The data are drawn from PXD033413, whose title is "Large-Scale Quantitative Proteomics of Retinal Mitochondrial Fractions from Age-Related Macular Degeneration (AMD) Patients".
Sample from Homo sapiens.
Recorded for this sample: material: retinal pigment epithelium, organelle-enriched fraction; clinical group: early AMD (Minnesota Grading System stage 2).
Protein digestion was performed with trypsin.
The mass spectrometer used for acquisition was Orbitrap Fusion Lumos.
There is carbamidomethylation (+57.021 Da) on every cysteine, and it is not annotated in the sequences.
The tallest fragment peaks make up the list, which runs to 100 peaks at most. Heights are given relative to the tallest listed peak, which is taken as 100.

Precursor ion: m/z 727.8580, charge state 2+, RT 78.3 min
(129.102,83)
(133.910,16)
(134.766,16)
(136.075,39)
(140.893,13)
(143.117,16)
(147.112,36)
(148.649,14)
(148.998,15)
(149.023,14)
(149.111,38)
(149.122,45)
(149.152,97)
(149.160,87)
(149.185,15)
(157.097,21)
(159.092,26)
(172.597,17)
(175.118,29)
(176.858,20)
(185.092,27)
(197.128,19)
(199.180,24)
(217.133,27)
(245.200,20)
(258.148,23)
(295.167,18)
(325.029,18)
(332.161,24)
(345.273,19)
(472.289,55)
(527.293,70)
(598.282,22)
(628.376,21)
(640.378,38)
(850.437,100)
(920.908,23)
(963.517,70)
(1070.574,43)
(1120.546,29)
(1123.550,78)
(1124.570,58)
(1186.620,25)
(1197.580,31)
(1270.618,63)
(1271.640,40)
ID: SPFCLTNYPVTR
Estimated confidence: confident
Intensity explained: 31%
Protein match: Post-GPI attachment to proteins factor 6 (PGAP6, Q9HCN3)
Location: 347-358
Protein's organism: Homo sapiens
Measured neutral mass: 1453.701 Da
Residues whose order the peaks leave open: S1-P2, T6-Y8, P9-T11
Ions assigned: 136.08 [immonium Y] | 157.10 [a(2)] | 175.12 [y(1)] | 185.09 [b(2)] | 332.16 [b(3)] | 472.29 [y(4)] | 850.44 [y(7)] | 963.52 [y(8)] | 1123.55 [y(9)] | 1270.62 [y(10)]